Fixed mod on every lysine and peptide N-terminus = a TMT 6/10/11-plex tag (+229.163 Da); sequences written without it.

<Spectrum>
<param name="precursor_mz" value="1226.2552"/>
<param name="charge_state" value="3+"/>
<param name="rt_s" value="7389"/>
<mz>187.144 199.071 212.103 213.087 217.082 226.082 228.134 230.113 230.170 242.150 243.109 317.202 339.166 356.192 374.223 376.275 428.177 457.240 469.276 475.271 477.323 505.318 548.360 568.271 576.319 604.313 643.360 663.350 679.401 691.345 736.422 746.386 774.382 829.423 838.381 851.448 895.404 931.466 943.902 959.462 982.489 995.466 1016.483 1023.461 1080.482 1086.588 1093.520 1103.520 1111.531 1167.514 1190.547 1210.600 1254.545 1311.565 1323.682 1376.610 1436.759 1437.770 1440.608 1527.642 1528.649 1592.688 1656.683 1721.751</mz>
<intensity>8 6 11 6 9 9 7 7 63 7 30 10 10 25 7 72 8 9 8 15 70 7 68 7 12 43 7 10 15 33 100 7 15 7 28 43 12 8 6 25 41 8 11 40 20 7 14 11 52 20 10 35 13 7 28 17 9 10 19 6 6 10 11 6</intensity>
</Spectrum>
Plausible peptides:
* SGTESM[Oxidation]GQGSSGESEQTLNQLLVEMDGMATK (very high, 99%)
PTMs: oxidation on M6
Monoisotopic mass: 3675.7320 Da
Bonds covered: 26 of 30
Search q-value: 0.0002
From protein: EG:100G10.7 protein (Spg7, O76867)
Position in protein: 450-480
Protein's organism: Drosophila melanogaster
Peak assignments:
- 376.28: y1
- 477.32: y2
- 548.36: y3
- 679.40: y4
- 736.42: y5
- 851.45: y6
- 982.49: y7
- 1111.53: y8
- 1210.60: y9
- 1323.68: y10
- 1436.76: y11
- 317.20: b1
- 374.22: b2
- 475.27: b3
- 604.31: b4
- 691.35: b5
- 838.38: b6
- 895.40: b7
- 1023.46: b8
- 1080.48: b9
- 1167.51: b10
- 1254.55: b11
- 1311.57: b12
- 1440.61: b13
- 1527.64: b14
- 1656.68: b15
- 1093.52: y8-H2O
- 774.38: b6-CH4SO
- 959.46: b8-CH4SO
- 1016.48: b9-CH4SO
- 1103.52: b10-CH4SO
- 1190.55: b11-CH4SO
- 1376.61: b13-CH4SO
- 1592.69: b15-CH4SO
- 576.32: a4
- 663.35: a5
- 995.47: a8
- 199.07: int(ES-H2O)
- 212.10: int(QT-H2O)
- 217.08: int(ES)
- 228.13: int(LN)
- 230.11: int(QT)
- 242.15: int(QL)
- 243.11: int(NQ)
- 356.19: int(LNQ)
- 457.24: int(QTLN)
- 469.28: int(LNQL)
- 230.17: tag ion
- 1437.77: y11 13C
- 1528.65: b14 13C

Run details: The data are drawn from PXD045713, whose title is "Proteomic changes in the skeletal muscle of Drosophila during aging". Taxonomy: Drosophila melanogaster. Experimental condition: run type: fraction series; strain: w1118; material: thorax (skeletal muscle), male; mixed conditions: age 1 week and 8 weeks; fraction: 11. The protease here was trypsin. These are HCD spectra acquired on Orbitrap Fusion.